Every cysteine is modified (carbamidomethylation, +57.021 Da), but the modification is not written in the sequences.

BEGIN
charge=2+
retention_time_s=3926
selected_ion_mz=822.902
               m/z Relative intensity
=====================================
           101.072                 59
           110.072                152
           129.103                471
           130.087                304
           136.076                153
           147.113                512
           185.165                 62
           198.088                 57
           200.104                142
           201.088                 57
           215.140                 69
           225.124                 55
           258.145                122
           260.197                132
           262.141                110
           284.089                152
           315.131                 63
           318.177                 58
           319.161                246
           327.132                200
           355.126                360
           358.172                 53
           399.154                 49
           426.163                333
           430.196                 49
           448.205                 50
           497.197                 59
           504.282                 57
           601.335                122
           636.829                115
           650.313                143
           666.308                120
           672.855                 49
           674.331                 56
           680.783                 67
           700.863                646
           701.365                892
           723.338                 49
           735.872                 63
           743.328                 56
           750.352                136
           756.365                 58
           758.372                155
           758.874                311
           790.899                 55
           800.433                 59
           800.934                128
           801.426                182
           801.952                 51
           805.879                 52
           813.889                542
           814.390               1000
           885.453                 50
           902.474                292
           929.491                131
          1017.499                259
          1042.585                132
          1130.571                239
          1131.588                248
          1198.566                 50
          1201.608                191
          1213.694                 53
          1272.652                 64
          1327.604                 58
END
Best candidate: EN[Deamidated]GAAALDGRLQEGDK
Confidence: 0.99
Competing matches: none
Calculated monoisotopic mass: 1643.7751 Da | Intensity explained: 67% | Bonds covered: 11 of 15 | Protein match: Synaptojanin-2-binding protein (SYNJ2BP, P57105) | Taxon: Homo sapiens | Observed mass: 1643.789 Da | Order not fixed by the main ion series: G3-A4, G9-Q12
Ion assignments:
* 147.113 = y1
* 262.141 = y2
* 319.161 = y3
* 448.205 = y4
* 902.474 = y8
* 1017.499 = y9
* 1130.571 = y10
* 1201.608 = y11
* 1272.652 = y12
* 636.829 = y12++
* 700.863 = y14++
* 758.372 = y15++
* 743.328 = b8
* 129.103 = y1-H2O
* 130.087 = y1-NH3
* 430.196 = y4-H2O
* 885.453 = y8-NH3
* 284.089 = b3-H2O
* 355.126 = b4-H2O
* 426.163 = b5-H2O
* 497.197 = b6-H2O
* 813.889 = prec-H2O++
* 814.390 = prec-NH3++
* 200.104 = internal GAA
* 315.131 = internal QEG
* 101.072 = immonium Q
* 701.365 = y14++ isotope

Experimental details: Species of origin: Homo sapiens. Sample conditions: method: Q Exactive, LC-MS/MS. Proteolytic enzyme: trypsin. Peptides were fragmented with HCD.